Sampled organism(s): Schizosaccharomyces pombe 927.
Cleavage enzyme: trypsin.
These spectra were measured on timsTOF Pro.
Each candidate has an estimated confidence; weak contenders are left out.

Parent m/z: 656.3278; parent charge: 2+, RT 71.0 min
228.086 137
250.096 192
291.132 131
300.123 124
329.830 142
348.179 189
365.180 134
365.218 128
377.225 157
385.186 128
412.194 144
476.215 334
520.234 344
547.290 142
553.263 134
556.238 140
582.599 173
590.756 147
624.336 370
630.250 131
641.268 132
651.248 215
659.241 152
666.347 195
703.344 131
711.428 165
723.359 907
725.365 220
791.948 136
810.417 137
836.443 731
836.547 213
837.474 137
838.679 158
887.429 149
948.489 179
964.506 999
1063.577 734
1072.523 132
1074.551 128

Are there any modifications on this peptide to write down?
Yes. The peptide carries the following: oxidation on M2 and carbamidomethylation on C8.

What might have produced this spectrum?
{"TM(ox)VQIGLC(cam)AFR": "99%"}

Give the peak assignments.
[(964.506, "y(8)"), (723.359, "y(6)"), (1063.577, "y(9)"), (836.443, "y(7)"), (624.336, "p-CH4SO++"), (476.215, "b(4)"), (666.347, "y(5)"), (553.263, "y(4)")]

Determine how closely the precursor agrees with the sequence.
The calculated m/z equals 656.3310; accordingly, the error equals -4.9 ppm.

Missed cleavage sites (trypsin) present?
No, none.

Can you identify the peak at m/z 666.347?
The signal at m/z 666.347 is annotated y(5): the last 5 residues (LCAFR), charge 1+.

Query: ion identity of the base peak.
It is y(8) at m/z 964.506: the last 8 residues (QIGLCAFR), charge 1+.